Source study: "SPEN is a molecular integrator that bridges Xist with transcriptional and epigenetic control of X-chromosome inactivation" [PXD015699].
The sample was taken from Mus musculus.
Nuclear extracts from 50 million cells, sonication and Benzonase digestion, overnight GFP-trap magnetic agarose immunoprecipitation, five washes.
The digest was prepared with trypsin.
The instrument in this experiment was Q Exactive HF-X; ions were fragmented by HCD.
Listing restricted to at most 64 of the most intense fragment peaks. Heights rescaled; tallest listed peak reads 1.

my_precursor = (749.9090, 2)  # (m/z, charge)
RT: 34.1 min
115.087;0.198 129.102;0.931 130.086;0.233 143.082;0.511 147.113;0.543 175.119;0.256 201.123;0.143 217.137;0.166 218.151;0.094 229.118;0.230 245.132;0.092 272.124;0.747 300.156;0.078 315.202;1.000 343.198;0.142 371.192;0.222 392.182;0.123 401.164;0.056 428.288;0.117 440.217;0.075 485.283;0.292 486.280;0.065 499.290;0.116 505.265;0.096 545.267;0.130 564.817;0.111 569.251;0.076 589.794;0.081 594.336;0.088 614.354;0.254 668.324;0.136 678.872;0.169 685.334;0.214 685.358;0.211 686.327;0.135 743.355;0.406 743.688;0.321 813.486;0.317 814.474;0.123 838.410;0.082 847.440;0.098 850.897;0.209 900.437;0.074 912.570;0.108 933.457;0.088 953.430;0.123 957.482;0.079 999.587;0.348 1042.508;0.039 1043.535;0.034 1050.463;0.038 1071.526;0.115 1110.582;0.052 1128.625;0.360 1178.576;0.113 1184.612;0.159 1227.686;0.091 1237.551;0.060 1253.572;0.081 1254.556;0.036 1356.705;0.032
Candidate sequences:
#1 AAEVESVKEQLPAK [99%]
PTMs: none; Precursor error: -0.3 ppm; Intensity explained: 65%; Bonds covered: 9 of 13; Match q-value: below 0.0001; Protein: Microtubule-associated protein 4 (Map4, P27546); Location: 226-239; Measured neutral mass: 1497.803 Da; Order taken from the database: S6-V7, K8-Q10
Marked peaks: 315.202 y3, 129.102 y1-H2O, 272.124 b3, 147.113 y1, 143.082 b2, 1128.625 y10, 999.587 y9, 813.486 y7, 614.354 y11^2+, 130.086 y1-NH3, 229.118 int EV, 371.192 b4, 115.087 a2, 678.872 y12^2+, 1184.612 b11, 201.123 y2-NH3, 343.198 a4, 668.324 b7-H2O, 686.327 b7, 428.288 y4, 499.290 int KEQL, 1071.526 b10, 564.817 y10^2+, 218.151 y2, 1227.686 y11, 300.156 int AEV, 569.251 b6-H2O, 1043.535 a10